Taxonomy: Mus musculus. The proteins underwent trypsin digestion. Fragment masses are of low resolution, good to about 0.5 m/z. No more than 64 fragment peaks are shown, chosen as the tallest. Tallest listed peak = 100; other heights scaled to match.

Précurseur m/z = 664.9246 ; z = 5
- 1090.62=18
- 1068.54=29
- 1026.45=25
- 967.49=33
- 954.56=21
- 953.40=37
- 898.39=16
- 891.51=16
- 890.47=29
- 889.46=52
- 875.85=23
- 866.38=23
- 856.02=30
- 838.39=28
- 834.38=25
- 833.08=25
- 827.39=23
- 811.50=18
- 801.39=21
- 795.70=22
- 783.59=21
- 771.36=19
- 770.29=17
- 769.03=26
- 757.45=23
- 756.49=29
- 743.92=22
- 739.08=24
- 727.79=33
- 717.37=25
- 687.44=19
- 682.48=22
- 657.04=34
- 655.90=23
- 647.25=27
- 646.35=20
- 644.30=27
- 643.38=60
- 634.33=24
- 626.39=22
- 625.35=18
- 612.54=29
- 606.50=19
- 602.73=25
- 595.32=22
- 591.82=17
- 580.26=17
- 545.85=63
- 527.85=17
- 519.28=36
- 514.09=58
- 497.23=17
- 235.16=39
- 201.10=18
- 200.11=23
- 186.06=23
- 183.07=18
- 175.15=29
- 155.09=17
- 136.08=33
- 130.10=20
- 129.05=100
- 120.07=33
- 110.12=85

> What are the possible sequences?
1. KANAEELASNLKQEGHNLGLLHGDM[+15.9949]DQSER (0.99)

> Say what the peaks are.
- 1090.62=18 [y19(2+)]
- 1068.54=29 [?]
- 1026.45=25 [y18(2+)]
- 967.49=33 [?]
- 954.56=21 [y8 iso1]
- 953.40=37 [y8]
- 898.39=16 [y16(2+)]
- 891.51=16 [?]
- 890.47=29 [?]
- 889.46=52 [?]
- 875.85=23 [?]
- 866.38=23 [?]
- 856.02=30 [?]
- 838.39=28 [?]
- 834.38=25 [?]
- 833.08=25 [?]
- 827.39=23 [b8]
- 811.50=18 [?]
- 801.39=21 [?]
- 795.70=22 [?]
- 783.59=21 [b15-18(2+)]
- 771.36=19 [?]
- 770.29=17 [?]
- 769.03=26 [?]
- 757.45=23 [?]
- 756.49=29 [b7]
- 743.92=22 [y13(2+)]
- 739.08=24 [?]
- 727.79=33 [y19(3+)]
- 717.37=25 [?]
- 687.44=19 [y12(2+)]
- 682.48=22 [?]
- 657.04=34 [?]
- 655.90=23 [?]
- 647.25=27 [?]
- 646.35=20 [?]
- 644.30=27 [b6 iso1]
- 643.38=60 [b6]
- 634.33=24 [y5]
- 626.39=22 [?]
- 625.35=18 [b6-18]
- 612.54=29 [?]
- 606.50=19 [?]
- 602.73=25 [?]
- 595.32=22 [?]
- 591.82=17 [?]
- 580.26=17 [y15(3+)]
- 545.85=63 [y9(2+)]
- 527.85=17 [?]
- 519.28=36 [y4]
- 514.09=58 [?]
- 497.23=17 [b5-17]
- 235.16=39 [?]
- 201.10=18 [?]
- 200.11=23 [b2]
- 186.06=23 [?]
- 183.07=18 [?]
- 175.15=29 [y1]
- 155.09=17 [?]
- 136.08=33 [?]
- 130.10=20 [?]
- 129.05=100 [?]
- 120.07=33 [?]
- 110.12=85 [H immonium]

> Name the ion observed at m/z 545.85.
The m/z 545.85 peak is y9(2+), meaning the last 9 residues (HGDMDQSER), charge 2+.